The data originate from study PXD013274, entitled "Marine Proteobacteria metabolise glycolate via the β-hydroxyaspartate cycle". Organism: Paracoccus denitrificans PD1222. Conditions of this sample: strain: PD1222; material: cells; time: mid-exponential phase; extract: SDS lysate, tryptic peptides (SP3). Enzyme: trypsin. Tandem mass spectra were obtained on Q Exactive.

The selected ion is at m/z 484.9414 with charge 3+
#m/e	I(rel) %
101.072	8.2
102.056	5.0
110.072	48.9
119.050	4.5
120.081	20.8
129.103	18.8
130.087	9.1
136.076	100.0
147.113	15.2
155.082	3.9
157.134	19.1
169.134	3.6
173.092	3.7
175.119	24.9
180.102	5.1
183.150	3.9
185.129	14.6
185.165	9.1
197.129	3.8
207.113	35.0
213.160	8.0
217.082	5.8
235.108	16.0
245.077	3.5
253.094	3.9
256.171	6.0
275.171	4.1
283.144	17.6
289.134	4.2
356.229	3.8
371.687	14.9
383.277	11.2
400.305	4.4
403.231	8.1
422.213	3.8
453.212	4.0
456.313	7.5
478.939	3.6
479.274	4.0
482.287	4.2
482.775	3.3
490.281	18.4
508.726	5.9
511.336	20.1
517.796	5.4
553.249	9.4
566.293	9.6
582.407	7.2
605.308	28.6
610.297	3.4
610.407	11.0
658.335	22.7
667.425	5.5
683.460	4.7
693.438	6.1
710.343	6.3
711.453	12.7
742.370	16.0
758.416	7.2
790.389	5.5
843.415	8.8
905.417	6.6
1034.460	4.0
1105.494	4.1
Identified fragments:
175.119 y1
490.281 y4
605.308 y5
742.370 y6
371.687 y6^2
843.415 y7
422.213 y7^2
383.277 b3
511.336 b4
256.171 b4^2
610.407 b5
711.453 b6
356.229 b6^2
517.796 b9^2
289.134 y2-NH3
693.438 b6-H2O
582.407 a5
683.460 a6
478.939 prec-H2O^3
453.212 int(VTHD)
101.072 imm(Q)
110.072 imm(H)
479.274 prec-H2O^3 iso1
Putative peptide: RLIQVTHDALMR
Conf.: near certain
Mods: none
Elemental formula: C62H109N21O17S
Precursor error: -0.5 ppm
Matched intensity: 38%
Backbone bonds with an ion: 8 of 11
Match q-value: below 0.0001
Source protein: Methionine aminopeptidase (map, A1B3H7)
Position in protein: 139-150
Measured neutral mass: 1451.802 Da